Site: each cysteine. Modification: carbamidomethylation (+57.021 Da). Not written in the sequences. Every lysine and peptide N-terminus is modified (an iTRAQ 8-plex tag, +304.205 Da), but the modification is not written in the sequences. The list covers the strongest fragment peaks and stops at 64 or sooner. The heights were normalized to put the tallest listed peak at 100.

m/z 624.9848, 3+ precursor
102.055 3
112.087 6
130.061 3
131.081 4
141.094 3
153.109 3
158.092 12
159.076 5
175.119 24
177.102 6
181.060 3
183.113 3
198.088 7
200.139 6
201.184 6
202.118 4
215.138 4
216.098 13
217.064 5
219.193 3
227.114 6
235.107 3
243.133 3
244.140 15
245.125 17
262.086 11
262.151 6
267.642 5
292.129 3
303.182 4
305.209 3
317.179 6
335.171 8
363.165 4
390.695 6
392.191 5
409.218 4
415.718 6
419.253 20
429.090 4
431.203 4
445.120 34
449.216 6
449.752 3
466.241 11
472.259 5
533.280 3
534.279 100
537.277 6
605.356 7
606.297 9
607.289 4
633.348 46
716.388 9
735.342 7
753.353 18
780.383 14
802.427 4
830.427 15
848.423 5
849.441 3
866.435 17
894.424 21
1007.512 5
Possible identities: {"NDVM[Oxidation]NLLESAGFSR": "99%"}
Calculated monoisotopic mass: 1871.9354 Da | Matched intensity: 76% | Backbone bonds with an ion: 12 of 13 | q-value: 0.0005 | Observed mass: 1871.933 Da | Stretches of unproven order: E8-S9
Assignments:
- 175.12: y1 +R
- 262.15: y2 +S
- 409.22: y3 +F
- 466.24: y4 +G
- 537.28: y5 +A
- 753.35: y7 +ES
- 866.44: y8 +L
- 419.25: b1 +N
- 534.28: b2 +D
- 633.35: b3 +V
- 780.38: b4 +M[Oxidation]
- 894.42: b5 +N
- 1007.51: b6 +L
- 158.09: y1-NH3
- 244.14: y2-H2O
- 245.13: y2-NH3
- 392.19: y3-NH3
- 449.22: y4-NH3
- 606.30: y6-H2O
- 607.29: y6-NH3
- 735.34: y7-H2O
- 848.42: y8-H2O
- 716.39: b4-CH4SO
- 830.43: b5-CH4SO
- 605.36: a3
- 131.08: int. SA-CO
- 159.08: int. SA
- 198.09: int. SAG-H2O
- 215.14: int. LE-CO
- 216.10: int. SAG
- 235.11: int. FS
- 243.13: int. LE
- 262.09: int. M[Oxidation]N
- 292.13: int. GFS
- 363.17: int. SAGF
- 102.06: immonium E
- 112.09: immonium R-NH3
- 305.21: whole tag

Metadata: The material is from Rattus rattus. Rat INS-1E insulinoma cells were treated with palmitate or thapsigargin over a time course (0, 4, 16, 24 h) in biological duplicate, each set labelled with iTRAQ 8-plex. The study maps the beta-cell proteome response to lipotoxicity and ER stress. Experimental condition: material: INS-1E insulinoma cells; strain: INS-1E. Proteolysis was carried out with trypsin. Mass spectrometer LTQ Orbitrap Velos, fragmentation HCD.